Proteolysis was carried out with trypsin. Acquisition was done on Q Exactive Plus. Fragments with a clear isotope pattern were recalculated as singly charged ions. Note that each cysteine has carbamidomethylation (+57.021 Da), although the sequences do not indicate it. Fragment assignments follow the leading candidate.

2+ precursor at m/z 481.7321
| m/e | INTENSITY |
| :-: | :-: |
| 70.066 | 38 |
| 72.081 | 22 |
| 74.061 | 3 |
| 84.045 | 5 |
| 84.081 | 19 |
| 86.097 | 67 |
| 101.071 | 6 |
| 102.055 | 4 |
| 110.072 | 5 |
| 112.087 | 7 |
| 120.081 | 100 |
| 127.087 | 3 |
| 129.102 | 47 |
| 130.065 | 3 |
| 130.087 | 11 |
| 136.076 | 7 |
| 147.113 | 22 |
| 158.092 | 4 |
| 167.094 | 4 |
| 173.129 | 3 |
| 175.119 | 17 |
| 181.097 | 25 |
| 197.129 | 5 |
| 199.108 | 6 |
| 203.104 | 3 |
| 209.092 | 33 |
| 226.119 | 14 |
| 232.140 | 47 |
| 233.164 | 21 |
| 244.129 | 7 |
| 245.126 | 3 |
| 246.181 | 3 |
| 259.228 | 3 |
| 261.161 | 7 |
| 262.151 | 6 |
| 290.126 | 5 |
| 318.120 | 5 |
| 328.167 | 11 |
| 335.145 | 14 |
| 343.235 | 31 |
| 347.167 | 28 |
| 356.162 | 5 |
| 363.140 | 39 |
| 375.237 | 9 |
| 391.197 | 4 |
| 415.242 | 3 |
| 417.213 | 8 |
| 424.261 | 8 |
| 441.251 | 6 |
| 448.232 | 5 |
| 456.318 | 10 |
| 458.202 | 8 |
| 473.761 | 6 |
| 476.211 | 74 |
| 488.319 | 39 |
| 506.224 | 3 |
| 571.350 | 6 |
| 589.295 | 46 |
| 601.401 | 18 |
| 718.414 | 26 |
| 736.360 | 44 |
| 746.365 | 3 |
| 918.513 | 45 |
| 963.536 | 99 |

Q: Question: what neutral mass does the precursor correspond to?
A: By the relation M = (m/z − 1.00728) × 2, M is 961.450 Da.

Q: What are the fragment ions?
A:
y1+ +R	175.12
y2+ +G	232.14
y3+ +D	347.17
y4+ +E	476.21
y5+ +L	589.30
y6+ +F	736.36
y7++ +P	417.21
y1-NH3+	158.09
y4-H2O+	458.20
b2-H2O+	209.09
b3-H2O+	356.16
a1+	102.06
a2+	199.11
int. FL-CO	233.16
int. PF	245.13
int. FL	261.16
immonium P	70.07
immonium E-H2O	84.05
immonium L/I	86.10
immonium R-NH3	112.09
immonium F	120.08

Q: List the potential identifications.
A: EPFLEDGR, probability 0.99